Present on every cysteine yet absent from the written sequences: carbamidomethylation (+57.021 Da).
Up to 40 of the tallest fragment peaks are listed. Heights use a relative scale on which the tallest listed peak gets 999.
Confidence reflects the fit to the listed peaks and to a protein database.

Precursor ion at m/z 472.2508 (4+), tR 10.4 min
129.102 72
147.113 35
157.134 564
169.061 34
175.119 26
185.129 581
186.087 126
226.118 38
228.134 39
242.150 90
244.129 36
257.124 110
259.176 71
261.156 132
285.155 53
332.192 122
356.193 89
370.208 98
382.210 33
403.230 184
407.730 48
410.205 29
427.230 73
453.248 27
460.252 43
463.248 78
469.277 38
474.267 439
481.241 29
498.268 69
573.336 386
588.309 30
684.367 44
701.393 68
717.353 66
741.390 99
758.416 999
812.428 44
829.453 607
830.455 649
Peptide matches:
#1 AAAAAAAAAAAADSAQWLSVK - 0.80
Labelled peaks: {"129.102": "y1-H2O", "147.113": "y1", "285.155": "b4", "356.193": "b5", "407.730": "y7-NH3^2", "427.230": "b6", "498.268": "b7", "588.309": "y11^2"}

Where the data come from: Origin (species): Mus musculus. Recorded for this sample: material: testis; time: 4 weeks postnatal; extract: 80S ribosome (monosome) proteins. The proteins had been digested by trypsin. For these measurements the instrument was Orbitrap Fusion Lumos and fragmentation was done by HCD.